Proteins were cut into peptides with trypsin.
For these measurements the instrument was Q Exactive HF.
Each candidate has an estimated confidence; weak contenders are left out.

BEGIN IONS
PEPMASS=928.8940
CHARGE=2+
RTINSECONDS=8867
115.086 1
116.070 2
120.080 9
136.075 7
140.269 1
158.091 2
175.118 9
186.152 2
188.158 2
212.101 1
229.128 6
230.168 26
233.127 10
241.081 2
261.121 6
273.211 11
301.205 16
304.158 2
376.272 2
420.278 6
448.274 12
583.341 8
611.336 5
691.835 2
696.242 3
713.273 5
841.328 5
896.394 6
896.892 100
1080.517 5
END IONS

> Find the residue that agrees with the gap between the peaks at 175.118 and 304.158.
Between the peaks lies a gap of 129.040, matching glutamate (E), for which the residue mass is 129.043.

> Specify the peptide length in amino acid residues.
13 residues long.

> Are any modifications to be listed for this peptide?
Yes (a TMT 6/10/11-plex tag on the N-terminus, oxidation on M4 and methylthio (MMTS) blocking on C11).

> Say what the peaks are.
{"120.080": "immonium F", "136.075": "immonium Y", "158.091": "y1-NH3", "175.118": "y1", "230.168": "tag ion", "273.211": "a1", "301.205": "b1", "304.158": "y2", "420.278": "a2", "448.274": "b2", "583.341": "a3", "611.336": "b3", "696.242": "y5-NH3", "713.273": "y5", "841.328": "y7", "896.892": "p-CH4SO^2", "1080.517": "b8-CH4SO"}

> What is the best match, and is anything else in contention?
1. [TMT6plex]-AFYM[Oxidation]EEGAPYC[Methylthio]ER | almost certain